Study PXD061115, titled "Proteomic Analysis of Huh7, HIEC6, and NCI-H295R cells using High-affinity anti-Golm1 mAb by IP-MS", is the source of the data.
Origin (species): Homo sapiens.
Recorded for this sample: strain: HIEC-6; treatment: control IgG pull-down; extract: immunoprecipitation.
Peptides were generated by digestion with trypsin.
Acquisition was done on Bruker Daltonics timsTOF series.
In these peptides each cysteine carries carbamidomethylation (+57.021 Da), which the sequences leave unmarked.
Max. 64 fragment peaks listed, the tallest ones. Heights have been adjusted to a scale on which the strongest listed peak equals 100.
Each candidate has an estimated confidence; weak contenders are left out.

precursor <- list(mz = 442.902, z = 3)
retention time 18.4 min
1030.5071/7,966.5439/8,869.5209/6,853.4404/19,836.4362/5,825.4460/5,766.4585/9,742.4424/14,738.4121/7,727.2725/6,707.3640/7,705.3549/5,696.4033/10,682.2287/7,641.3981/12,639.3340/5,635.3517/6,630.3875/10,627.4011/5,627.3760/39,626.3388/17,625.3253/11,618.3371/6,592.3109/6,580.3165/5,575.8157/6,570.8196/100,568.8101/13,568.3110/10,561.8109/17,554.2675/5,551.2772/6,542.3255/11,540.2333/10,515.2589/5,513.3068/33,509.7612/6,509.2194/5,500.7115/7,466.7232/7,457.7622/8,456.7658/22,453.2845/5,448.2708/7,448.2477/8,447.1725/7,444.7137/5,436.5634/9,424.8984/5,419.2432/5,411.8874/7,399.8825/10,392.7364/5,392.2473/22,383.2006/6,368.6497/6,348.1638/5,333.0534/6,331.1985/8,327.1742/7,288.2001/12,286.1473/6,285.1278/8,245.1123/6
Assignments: 288.2001 [y_2 +LR], 627.3760 [y_5 +PLE], 392.2473 [y_6++ +R], 456.7658 [y_7++ +E], 513.3068 [y_8++ +L], 570.8196 [y_9++ +D], 635.3517 [y_10++ +E], 766.4585 [y_6-NH3], 448.2477 [y_7-NH3++], 561.8109 [y_9-H2O++], 626.3388 [y_10-H2O++], 286.1473 [int(ER)], 383.2006 [int(ERP)]
Best hit: GEDLERPLELR
Match probability: 99%
Also possible: none
Modified residues: none
Chemical formula: C56H95N17O20
Monoisotopic mass: 1325.6939 Da
Taxon: Homo sapiens
Neutral mass: 1325.684 Da
Order not fixed by the main ion series: P7-E9, L10-R11